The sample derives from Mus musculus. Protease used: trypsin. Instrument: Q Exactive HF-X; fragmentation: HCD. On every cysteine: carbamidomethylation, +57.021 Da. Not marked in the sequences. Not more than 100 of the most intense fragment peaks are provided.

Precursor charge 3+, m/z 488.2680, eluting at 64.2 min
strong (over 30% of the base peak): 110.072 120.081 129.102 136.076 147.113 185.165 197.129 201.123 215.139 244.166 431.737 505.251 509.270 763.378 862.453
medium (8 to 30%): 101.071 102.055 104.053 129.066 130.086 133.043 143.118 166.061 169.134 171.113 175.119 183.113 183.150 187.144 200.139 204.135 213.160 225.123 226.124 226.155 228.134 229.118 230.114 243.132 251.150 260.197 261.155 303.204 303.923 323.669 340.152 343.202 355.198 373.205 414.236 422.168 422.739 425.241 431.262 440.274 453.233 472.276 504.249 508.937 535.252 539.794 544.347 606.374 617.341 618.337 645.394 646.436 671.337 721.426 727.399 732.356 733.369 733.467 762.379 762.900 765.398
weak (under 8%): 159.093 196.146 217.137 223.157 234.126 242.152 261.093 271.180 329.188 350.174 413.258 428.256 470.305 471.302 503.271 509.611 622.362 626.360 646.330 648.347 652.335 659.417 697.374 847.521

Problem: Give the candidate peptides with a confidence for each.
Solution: AKEVGADFTIQVGK
P(correct): 99%

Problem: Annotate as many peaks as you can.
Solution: 147.113 y1 +K, 204.135 y2 +G, 303.204 y3 +V, 431.262 y4 +Q, 544.347 y5 +I, 645.394 y6 +T, 200.139 b2 +AK, 428.256 b4 +EV, 671.337 b7 +GAD, 129.102 y1-H2O, 130.086 y1-NH3, 414.236 y4-NH3, 509.270 y10-H2O++, 183.113 b2-NH3, 101.071 immonium Q, 102.055 immonium E, 120.081 immonium F

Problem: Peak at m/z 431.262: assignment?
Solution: Peak at m/z 431.262, assigned y4: the last 4 residues (QVGK), charge 1+.